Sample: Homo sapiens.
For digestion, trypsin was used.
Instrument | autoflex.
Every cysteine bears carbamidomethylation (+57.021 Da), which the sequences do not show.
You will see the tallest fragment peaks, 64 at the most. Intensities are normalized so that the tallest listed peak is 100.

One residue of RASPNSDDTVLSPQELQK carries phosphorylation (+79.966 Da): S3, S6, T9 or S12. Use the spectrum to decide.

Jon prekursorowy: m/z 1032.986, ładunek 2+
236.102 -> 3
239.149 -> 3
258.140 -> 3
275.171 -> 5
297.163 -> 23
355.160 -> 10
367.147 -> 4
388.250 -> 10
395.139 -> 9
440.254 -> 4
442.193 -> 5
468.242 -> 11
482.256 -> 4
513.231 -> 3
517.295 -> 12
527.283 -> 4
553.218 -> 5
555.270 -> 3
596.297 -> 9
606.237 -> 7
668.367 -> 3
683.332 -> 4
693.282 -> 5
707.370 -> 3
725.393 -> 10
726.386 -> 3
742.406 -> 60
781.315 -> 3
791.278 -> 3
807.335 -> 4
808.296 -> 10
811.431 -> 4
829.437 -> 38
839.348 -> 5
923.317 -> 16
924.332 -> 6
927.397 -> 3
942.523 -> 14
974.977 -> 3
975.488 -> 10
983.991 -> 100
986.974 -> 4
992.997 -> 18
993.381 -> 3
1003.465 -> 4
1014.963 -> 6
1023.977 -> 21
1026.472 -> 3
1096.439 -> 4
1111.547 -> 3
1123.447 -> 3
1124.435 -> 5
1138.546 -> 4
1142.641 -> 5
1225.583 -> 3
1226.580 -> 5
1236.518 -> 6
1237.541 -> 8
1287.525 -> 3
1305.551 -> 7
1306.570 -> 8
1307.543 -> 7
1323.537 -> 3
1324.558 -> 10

Ion evidence (b3 at 395.139 and b5 at 606.237) fits S3, not S6. For b3 at 395.139, b7 at 808.296 and b8 at 923.317, S3 gives a match and placement on T9 gives none. S3, not S12, is consistent with y7 at 829.437, b8 at 923.317 and y8 at 942.523. The modification resides on S3; written in full, RAS(ph)PNSDDTVLSPQELQK.

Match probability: 99%
Fragment ions:
- y2, 275.171
- y3, 388.250
- y4, 517.295
- y6, 742.406
- y7, 829.437
- y8, 942.523
- y10, 1142.641
- b3, 395.139
- b5, 606.237
- b6, 693.282
- b7, 808.296
- b8, 923.317
- b10, 1123.447
- b11, 1236.518
- b12, 1323.537
- b15^2+, 839.348
- y2-17, 258.140
- y6-17, 725.393
- y7-18, 811.431
- b3-98, 297.163
- b7-17, 791.278
- b10-98^2+, 513.231
- b10-18^2+, 553.218
- b11-98, 1138.546
- b12-98, 1225.583
- b12-18, 1305.551
- a3, 367.147
- precursor-98^2+, 983.991
- precursor-18^2+, 1023.977
- internal-PQE, 355.160
- internal-SPQE, 442.193
- internal-PQEL, 468.242
- internal-PQELQ, 596.297